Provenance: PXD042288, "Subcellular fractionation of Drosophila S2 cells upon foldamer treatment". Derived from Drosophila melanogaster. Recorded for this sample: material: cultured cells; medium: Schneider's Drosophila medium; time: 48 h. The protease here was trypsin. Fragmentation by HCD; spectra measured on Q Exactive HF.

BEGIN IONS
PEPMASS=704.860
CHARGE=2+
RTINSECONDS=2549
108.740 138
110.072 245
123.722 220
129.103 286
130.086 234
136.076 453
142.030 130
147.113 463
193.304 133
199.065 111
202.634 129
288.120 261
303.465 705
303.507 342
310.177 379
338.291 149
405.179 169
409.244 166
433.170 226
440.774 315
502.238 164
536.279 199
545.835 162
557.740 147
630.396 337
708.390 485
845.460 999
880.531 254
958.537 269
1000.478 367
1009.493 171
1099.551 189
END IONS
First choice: ADTYLHGIEVYK (99%)
Mods: none | Elemental formula: C65H97N15O20 | Monoisotopic mass: 1407.7034 Da | Intensity explained: 56% | Cleavages seen: 7 of 11 | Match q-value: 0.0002 | Order taken from the database: A1-T3, G7-E9
Ion assignments: immonium H 110.072 | y1-H2O 129.103 | y1-NH3 130.086 | immonium Y 136.076 | y1 147.113 | b3 288.120 | y2 310.177 | y3 409.244 | b4-H2O 433.170 | y6 708.390 | y7 845.460 | y8 958.537 | b9 1000.478 | b10 1099.551